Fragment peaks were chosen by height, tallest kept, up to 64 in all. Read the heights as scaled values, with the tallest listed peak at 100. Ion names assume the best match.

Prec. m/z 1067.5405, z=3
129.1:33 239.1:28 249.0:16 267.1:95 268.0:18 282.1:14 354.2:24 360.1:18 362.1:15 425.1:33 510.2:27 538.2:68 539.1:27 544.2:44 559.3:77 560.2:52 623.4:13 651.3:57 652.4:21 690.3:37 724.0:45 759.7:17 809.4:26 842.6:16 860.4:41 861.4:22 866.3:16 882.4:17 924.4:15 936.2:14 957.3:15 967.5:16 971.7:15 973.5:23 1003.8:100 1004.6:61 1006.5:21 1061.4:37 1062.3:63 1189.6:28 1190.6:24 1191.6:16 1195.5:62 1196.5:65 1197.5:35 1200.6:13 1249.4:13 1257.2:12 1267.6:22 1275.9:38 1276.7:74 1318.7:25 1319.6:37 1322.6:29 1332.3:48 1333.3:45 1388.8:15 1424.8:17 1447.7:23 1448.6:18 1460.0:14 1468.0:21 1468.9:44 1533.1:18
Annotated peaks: 129.1 = y1-H2O; 239.1 = a2; 249.0 = b2-H2O; 267.1 = b2; 354.2 = b3; 425.1 = b4; 538.2 = b5; 539.1 = b5 13C; 559.3 = y5; 651.3 = b6; 652.4 = b6 13C; 690.3 = y6; 724.0 = y13++; 759.7 = y14++; 809.4 = b8; 842.6 = b16++; 860.4 = y8; 861.4 = y8 13C; 866.3 = b9; 967.5 = b10; 973.5 = y9; 1003.8 = y18++; 1006.5 = b19++; 1189.6 = y11; 1190.6 = y11 13C; 1195.5 = b12; 1196.5 = y22++; 1275.9 = y24++; 1318.7 = y12; 1332.3 = y25++; 1388.8 = y26++; 1468.0 = y28++
Assignment: HESAILGTGTIDPFDEAKESEIGLMPTTIK
Confidence: 99%
Runners-up: -
Precursor error: +1.2 ppm
Bonds covered: 17 of 29
Residues the ladder does not order: H1-E2, G7-T8, I11-D12, P13-E16, S20-E21, G23-L24, P26-K30

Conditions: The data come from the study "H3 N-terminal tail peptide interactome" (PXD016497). This sample is of Xenopus laevis origin. The sample: material: egg extract; extract: biotinylated H3.3 N-terminal tail peptide pull-down, streptavidin beads. The proteins had been digested by trypsin. Fragment spectra were generated by HCD and measured on Orbitrap Fusion. Fragment masses are of low resolution, good to about 0.5 m/z.